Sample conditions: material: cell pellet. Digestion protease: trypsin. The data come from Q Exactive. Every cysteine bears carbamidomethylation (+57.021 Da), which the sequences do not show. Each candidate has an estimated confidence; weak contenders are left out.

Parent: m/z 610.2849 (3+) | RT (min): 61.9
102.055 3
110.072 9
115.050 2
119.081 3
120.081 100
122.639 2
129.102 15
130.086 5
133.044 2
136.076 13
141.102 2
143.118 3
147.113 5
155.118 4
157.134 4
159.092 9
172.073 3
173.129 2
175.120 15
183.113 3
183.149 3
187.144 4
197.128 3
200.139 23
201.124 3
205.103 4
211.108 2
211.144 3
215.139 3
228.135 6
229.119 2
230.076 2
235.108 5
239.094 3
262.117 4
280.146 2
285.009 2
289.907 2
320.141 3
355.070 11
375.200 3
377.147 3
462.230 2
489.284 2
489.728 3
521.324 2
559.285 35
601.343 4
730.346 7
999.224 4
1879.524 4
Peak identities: [(102.055, "Imm-E"), (120.081, "Imm-F"), (172.073, "NG internal"), (175.120, "y1"), (200.139, "a2"), (211.108, "b2-NH3"), (228.135, "b2"), (230.076, "ND internal"), (235.108, "FS internal"), (262.117, "FN internal"), (280.146, "y5^2+"), (375.200, "y3"), (377.147, "NDF internal"), (462.230, "y4"), (559.285, "y5"), (730.346, "y7")]
Possible identities: {"NLNDFSFFNGNPSAER": "fairly high"}
PTMs: none
Error: +8.3 ppm
Explained intensity: 59%
Bonds covered: 6 of 15
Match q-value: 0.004
Source protein: 6-carboxy-5,6,7,8-tetrahydropterin synthase (queD, A0A0B7GTC4)
Position in protein: 69-84
Measured neutral mass: 1827.833 Da